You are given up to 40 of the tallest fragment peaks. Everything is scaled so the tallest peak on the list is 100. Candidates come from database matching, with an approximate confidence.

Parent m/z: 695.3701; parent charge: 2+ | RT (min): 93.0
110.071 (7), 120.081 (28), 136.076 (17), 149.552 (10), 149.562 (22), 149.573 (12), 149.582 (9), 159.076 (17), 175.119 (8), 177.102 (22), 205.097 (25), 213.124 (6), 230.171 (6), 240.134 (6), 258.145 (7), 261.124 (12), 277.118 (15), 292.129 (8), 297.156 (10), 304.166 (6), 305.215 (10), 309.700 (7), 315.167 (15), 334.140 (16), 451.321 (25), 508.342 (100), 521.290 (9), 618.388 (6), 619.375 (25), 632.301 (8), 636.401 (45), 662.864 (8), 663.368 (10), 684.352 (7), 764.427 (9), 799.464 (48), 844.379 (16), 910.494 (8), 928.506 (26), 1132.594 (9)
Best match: SAVGFEYQGK(+304.21) - 99%
PTMs: a TMTpro tag on K10
Calculated monoisotopic mass: 1388.7261 Da
Precursor error: -0.3 ppm
Cleavages seen: 8 of 9
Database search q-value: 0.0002
Source protein: Src substrate cortactin (Cttn, Q60598)
Organism: Mus musculus
Neutral mass: 1388.726 Da
Residues whose order the peaks leave open: S1-A2
Labelled peaks: {"imm(F)": 120.081, "imm(Y)": 136.076, "b2": 159.076, "internal GF-CO": 177.102, "internal GF": 205.097, "b3-H2O": 240.134, "b3": 258.145, "internal FE": 277.118, "internal YQ": 292.129, "b4-H2O": 297.156, "internal VGF": 304.166, "cleaved tag": 305.215, "b4": 315.167, "internal GFE": 334.140, "y1": 451.321, "y2": 508.342, "y3-H2O": 618.388, "y3-NH3": 619.375, "y3": 636.401, "y4": 799.464, "y5-H2O": 910.494, "y5": 928.506, "y7": 1132.594}

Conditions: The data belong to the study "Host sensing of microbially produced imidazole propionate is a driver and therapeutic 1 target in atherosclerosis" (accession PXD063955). The sample comes from Mus musculus. Digestion: trypsin. MS/MS on Orbitrap Fusion, fragmentation by HCD.